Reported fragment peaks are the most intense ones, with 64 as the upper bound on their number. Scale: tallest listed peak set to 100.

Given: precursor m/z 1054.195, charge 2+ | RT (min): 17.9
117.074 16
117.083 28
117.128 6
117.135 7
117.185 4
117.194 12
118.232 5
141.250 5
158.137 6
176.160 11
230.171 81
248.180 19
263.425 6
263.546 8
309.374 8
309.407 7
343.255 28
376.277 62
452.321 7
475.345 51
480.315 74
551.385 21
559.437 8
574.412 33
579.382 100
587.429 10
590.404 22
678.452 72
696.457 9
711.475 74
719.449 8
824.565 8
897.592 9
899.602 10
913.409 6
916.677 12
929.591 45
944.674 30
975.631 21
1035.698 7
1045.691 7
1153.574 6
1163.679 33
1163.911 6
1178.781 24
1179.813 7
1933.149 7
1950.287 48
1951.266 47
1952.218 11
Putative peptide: [+229.1629]-K[+229.1629]K[+229.1629]PHPIETLK[+229.1629]
Posterior probability: 98%
Modified residues: a TMT 6/10/11-plex tag on the N-terminus, a TMT 6/10/11-plex tag on K1, a TMT 6/10/11-plex tag on K2 and a TMT 6/10/11-plex tag on K10
Chemical formula: C87[13C]16H175N19[15N]4O22
Intensity explained: 30%
Bonds covered: 6 of 9
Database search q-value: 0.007
Source protein: Titin (TTN, Q8WZ42)
Location: 8330-8339
Measured neutral mass: 2106.375 Da
Residues the ladder does not order: P3-H4, P5-I6, T8-L9
Labelled peaks:
117.074 16 unknown
117.083 28 unknown
117.128 6 unknown
117.135 7 unknown
117.185 4 unknown
117.194 12 unknown
118.232 5 unknown
141.250 5 unknown
158.137 6 unknown
176.160 11 unknown
230.171 81 intact tag
248.180 19 unknown
263.425 6 unknown
263.546 8 unknown
309.374 8 unknown
309.407 7 unknown
343.255 28 unknown
376.277 62 y(1)
452.321 7 unknown
475.345 51 unknown
480.315 74 unknown
551.385 21 unknown
559.437 8 a(1)
574.412 33 unknown
579.382 100 unknown
587.429 10 b(1)
590.404 22 y(3)
678.452 72 unknown
696.457 9 unknown
711.475 74 unknown
719.449 8 y(4)
824.565 8 unknown
897.592 9 unknown
899.602 10 unknown
913.409 6 unknown
916.677 12 a(2)
929.591 45 y(6)
944.674 30 b(2)
975.631 21 unknown
1035.698 7 unknown
1045.691 7 p-NH3 2+
1153.574 6 unknown
1163.679 33 y(8)
1163.911 6 unknown
1178.781 24 b(4)
1179.813 7 unknown
1933.149 7 unknown
1950.287 48 unknown
1951.266 47 unknown
1952.218 11 unknown

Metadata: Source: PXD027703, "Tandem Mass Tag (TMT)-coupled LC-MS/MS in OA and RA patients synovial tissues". Species sampled: Homo sapiens. The sample: run type: fraction series; material: synovial tissue; mixed groups: rheumatoid arthritis pools and osteoarthritis pools; extract: high pH reversed-phase peptide fraction. The sample was digested using trypsin. The mass spectrometer used was Q Exactive, with HCD as the fragmentation method.